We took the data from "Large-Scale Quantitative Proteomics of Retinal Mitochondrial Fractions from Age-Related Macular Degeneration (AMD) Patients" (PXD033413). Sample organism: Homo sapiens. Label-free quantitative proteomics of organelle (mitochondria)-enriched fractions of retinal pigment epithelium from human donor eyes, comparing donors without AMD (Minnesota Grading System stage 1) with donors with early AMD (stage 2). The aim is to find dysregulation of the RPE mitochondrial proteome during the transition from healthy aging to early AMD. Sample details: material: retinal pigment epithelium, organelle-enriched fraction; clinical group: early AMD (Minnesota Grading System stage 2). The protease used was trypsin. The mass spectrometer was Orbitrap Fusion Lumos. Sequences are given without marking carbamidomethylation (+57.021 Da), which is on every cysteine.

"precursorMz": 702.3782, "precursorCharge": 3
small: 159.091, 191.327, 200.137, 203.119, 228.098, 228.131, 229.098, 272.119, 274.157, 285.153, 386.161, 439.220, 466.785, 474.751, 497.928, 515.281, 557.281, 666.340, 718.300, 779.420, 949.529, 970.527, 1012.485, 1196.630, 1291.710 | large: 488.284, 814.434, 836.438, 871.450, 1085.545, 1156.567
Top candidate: KGTDLWLGVDALGLNIYEK
ID confidence: near certain
Competing matches: none
PTMs: none
Formula: C97H153N23O29
Error: -3.6 ppm
Explained intensity: 65%
Backbone bonds with an ion: 10 of 18
From protein: Ezrin (EZR, P15311)
Residues: 212-230
Neutral mass: 2104.113 Da
Residues whose order the peaks leave open: K1-L5, W6-L7, N15-I16, Y17-K19
Assigned peaks: 159.091 (Imm-W); 200.137 (int. LN-CO); 228.131 (int. LN); 272.119 (int. GVD); 285.153 (int. GLN); 439.220 (y3); 515.281 (b5); 666.340 (y5); 779.420 (y6); 814.434 (b7); 836.438 (y7); 871.450 (b8); 949.529 (y8); 970.527 (b9); 1085.545 (b10); 1156.567 (b11); 1291.710 (y12)